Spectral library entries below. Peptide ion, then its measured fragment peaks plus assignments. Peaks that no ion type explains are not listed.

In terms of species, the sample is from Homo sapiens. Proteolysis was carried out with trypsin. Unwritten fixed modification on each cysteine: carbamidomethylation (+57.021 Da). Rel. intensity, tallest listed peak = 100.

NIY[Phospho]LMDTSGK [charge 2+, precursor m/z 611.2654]
291.17(22) y3
392.22(17) y4
507.25(11) y5
554.24(11) y9++
638.29(38) y6
751.36(46) y7
830.32(8) b6
994.39(100) y8
Confidence: very strong

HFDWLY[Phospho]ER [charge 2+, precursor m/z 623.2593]
257.14(5) a2
285.14(5) b2
382.15(2) b3-H2O
400.16(5) b3
423.68(3) y5++
547.20(3) y3
586.25(6) b4
660.27(5) y4
846.36(7) y5
942.35(3) b6
961.38(20) y6
1071.39(2) b7
1108.45(5) y7
1109.46(5) y7 iso1
1245.51(100) precursor
Confidence: very strong